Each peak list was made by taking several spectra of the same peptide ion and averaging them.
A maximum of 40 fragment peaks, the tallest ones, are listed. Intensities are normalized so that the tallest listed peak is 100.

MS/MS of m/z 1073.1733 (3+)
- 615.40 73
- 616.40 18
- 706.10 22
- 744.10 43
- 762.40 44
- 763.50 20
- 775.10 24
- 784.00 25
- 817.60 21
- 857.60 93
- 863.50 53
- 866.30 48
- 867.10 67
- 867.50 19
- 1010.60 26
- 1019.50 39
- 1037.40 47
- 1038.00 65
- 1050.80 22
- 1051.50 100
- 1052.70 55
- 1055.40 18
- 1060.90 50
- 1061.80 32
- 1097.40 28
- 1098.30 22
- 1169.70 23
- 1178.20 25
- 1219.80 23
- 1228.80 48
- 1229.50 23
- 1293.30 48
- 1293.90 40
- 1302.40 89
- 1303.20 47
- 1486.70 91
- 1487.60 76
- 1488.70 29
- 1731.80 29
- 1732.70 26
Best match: FNVFHWHLVDDSSFPYESFTFPELTR (prob. 90%)
Formula: C154H205N35O42 | Bond coverage: 9 of 25
Explained peaks: y5 615.40 | y6 762.40 | y7 863.50 | y8 1010.60 | y9 1097.40 | y12 1486.70 | y12²⁺ 744.10 | y13²⁺ 817.60 | y17²⁺ 1019.50 | b11²⁺ 706.10 | b14 1731.80 | b14²⁺ 866.30 | b17²⁺ 1060.90 | b19²⁺ 1178.20 | b20²⁺ 1228.80 | b21²⁺ 1302.40 | b13-H2O²⁺ 784.00 | b14-H2O²⁺ 857.60 | b20-H2O²⁺ 1219.80 | b21-H2O²⁺ 1293.30 | y5 13C 616.40 | y6 13C 763.50 | y9 13C 1098.30 | y12 13C 1487.60 | b14 13C 1732.70

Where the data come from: The sample originates from Rattus norvegicus. Fragmentation was done with CID. Expect fragment mass errors of up to 0.5 m/z.